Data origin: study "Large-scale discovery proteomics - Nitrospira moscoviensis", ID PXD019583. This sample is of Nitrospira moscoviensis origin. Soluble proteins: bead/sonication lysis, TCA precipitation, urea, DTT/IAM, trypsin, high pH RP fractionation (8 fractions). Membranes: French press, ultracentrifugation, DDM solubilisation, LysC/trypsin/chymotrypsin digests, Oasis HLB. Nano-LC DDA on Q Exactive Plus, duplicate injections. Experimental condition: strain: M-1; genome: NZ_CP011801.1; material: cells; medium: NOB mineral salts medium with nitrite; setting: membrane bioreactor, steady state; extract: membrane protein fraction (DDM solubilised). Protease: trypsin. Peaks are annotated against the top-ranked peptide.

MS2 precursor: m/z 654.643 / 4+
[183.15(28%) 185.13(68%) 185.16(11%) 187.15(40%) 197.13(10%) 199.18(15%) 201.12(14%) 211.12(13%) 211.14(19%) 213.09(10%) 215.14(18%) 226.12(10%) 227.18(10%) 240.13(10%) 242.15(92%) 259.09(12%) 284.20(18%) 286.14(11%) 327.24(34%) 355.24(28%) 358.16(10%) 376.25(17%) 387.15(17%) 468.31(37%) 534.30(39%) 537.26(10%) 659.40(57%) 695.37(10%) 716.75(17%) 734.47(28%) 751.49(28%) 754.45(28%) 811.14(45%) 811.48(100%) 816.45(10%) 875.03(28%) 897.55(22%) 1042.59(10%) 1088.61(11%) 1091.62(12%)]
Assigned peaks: 183.15 int. PL-CO; 185.13 b2; 199.18 int. LI-CO; 211.14 int. PL; 227.18 int. LI; 242.15 b3; 284.20 int. LGL; 286.14 int. IGD; 327.24 a4; 355.24 b4; 376.25 y6 2+; 468.31 b5; 659.40 y17 3+; 716.75 y19 3+; 734.47 y6-NH3; 751.49 y6; 754.45 y20 3+; 811.14 y22 3+; 811.48 y22 3+ M+1; 875.03 y15 2+
Top candidate: ALGLIGDARPTPLYLEAIPIRPLR - highly likely
Formula: C121H203N33O31
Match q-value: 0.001
Precursor neutral mass: 2614.543 Da